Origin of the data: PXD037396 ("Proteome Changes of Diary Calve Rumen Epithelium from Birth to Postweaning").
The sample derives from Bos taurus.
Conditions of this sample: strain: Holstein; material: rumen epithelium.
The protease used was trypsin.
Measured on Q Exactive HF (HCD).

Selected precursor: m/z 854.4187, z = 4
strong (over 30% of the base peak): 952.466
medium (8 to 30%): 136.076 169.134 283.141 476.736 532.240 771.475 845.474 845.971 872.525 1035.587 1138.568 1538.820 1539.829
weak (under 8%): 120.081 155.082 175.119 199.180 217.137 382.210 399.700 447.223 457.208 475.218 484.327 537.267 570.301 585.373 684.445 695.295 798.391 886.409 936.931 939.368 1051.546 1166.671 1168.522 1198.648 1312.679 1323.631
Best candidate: GKNQAFIEMHTEEAANTMVNYYTSVTPVLR
Posterior probability: 90%
Mods: none
Elemental formula: C149H232N40O48S2
Theoretical neutral mass: 3413.6384 Da
Share of listed intensity explained: 27%
Bond coverage: 10 of 29
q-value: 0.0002
Source protein: Polypyrimidine tract-binding protein 1 (PTBP1, Q8WN55)
Observed mass: 3413.646 Da
Residues whose order the peaks leave open: G1-N16, M18-N20, P27-L29
Peak labels: 120.08 -> immonium F, 136.08 -> immonium Y, 175.12 -> y1, 283.14 -> b3-NH3, 484.33 -> y4, 585.37 -> y5, 684.45 -> y6, 771.48 -> y7, 872.53 -> y8, 886.41 -> b16²⁺, 936.93 -> b17²⁺, 1035.59 -> y9, 1198.65 -> y10